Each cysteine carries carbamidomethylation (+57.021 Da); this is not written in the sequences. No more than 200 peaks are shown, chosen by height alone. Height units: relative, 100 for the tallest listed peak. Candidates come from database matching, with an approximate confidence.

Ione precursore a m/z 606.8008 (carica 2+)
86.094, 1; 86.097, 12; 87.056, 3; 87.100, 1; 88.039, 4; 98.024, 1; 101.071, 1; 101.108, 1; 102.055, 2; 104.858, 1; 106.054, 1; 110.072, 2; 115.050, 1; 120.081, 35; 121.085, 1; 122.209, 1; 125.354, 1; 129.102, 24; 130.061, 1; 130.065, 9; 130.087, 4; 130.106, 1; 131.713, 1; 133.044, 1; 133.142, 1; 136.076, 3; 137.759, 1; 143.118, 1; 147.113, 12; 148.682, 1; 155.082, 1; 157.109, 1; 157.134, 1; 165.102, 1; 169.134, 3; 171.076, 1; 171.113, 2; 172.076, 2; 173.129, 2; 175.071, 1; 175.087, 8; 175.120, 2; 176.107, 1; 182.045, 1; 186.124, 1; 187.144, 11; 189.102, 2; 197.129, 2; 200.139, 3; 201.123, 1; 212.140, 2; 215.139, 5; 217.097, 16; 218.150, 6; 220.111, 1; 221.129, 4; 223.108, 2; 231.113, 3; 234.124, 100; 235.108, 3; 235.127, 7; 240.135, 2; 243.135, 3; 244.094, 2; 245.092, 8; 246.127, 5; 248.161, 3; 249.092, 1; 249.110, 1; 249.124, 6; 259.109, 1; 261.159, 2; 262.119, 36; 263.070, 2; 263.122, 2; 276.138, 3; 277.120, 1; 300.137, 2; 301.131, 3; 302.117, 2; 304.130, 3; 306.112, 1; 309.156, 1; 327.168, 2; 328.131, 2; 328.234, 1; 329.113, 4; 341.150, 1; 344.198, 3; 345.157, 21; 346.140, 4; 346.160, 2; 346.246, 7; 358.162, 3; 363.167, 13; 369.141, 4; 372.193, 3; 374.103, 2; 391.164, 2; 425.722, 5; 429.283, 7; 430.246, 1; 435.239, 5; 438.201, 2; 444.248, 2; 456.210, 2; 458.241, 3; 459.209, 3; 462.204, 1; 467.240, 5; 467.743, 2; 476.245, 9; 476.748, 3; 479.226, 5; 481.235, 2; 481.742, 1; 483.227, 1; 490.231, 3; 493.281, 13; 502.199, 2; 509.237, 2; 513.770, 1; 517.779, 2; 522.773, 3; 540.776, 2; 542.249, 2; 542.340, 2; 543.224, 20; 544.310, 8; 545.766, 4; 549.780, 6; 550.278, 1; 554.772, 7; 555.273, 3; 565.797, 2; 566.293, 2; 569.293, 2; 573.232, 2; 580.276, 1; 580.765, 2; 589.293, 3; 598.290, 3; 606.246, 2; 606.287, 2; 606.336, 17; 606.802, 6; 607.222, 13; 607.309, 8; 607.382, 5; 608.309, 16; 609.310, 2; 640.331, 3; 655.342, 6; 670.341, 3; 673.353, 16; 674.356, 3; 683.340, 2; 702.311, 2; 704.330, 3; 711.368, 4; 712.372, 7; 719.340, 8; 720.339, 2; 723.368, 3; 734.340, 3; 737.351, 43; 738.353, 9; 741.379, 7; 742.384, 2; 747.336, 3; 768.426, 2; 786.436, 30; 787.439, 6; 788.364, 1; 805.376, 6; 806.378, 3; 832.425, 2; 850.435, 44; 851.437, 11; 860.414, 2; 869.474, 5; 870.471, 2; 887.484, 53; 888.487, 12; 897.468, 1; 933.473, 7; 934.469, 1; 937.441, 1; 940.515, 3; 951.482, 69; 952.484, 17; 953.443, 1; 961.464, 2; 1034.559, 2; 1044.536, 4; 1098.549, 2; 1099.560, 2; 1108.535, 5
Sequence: NFTLEDM[Oxidation]KAK
Probability: 0.99
Mods: oxidation on M7
Molecular formula: C52H85N13O18S
Theoretical neutral mass: 1211.5856 Da
Precursor mass error: +1.2 ppm
Share of listed intensity explained: 68%
Cleavages seen: 8 of 9
Measured neutral mass: 1211.587 Da
Residues whose order the peaks leave open: E5-D6
Annotated peaks:
ion	m/z
y1	147.11
y2	218.15
y3	346.25
y4	493.28
y6	737.35
y7	850.44
y7^2+	425.72
y8	951.48
y9	1098.55
y9^2+	549.78
b2	262.12
b3	363.17
y1-H2O	129.10
y1-NH3	130.09
y2-H2O	200.14
y2-NH3	201.12
y3-H2O	328.23
y4-CH4SO	429.28
y5-CH4SO	544.31
y6-CH4SO	673.35
y6-H2O	719.34
y7-CH4SO	786.44
y7-H2O	832.43
y8-CH4SO	887.48
y8-H2O	933.47
y8-H2O^2+	467.24
y9-CH4SO	1034.56
y9-CH4SO^2+	517.78
y9-H2O^2+	540.78
b2-NH3	245.09
b3-H2O	345.16
b3-NH3	346.14
b4-H2O	458.24
b6-H2O	702.31
a1	87.06
a2	234.12
prec-NH3^2+	598.29
prec^2+	606.80
internal TL-CO	187.14
internal TL-H2O	197.13
internal TL	215.14
internal FT-CO	221.13
internal FT-H2O	231.11
internal LE	243.14
internal FT	249.12
internal DM[Oxidation]	263.07
internal M[Oxidation]K	276.14
internal LED	358.16
internal DM[Oxidation]K	391.16
internal TLED	459.21
internal DM[Oxidation]KA	462.20
L/I immonium	86.10
D immonium	88.04
K immonium	101.11
E immonium	102.06
F immonium	120.08
L/I immonium iso1	87.10
F immonium iso1	121.09
a2 iso1	235.13
b2 iso1	263.12
b3-H2O iso1	346.16
y8-H2O^2+ iso1	467.74
y9^2+ iso1	550.28
prec^2+ iso1	607.31
y6-CH4SO iso1	674.36
y6-H2O iso1	720.34
y6 iso1	738.35
y7-CH4SO iso1	787.44
y7 iso1	851.44
y8-CH4SO iso1	888.49
y8-H2O iso1	934.47
y8 iso1	952.48
y9 iso1	1099.56

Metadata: The sample comes from Borreliella burgdorferi. Sample details: run type: fraction series; strain: B31-5A4; extract: total proteome, high pH reversed-phase fractionation; fraction: fraction 10.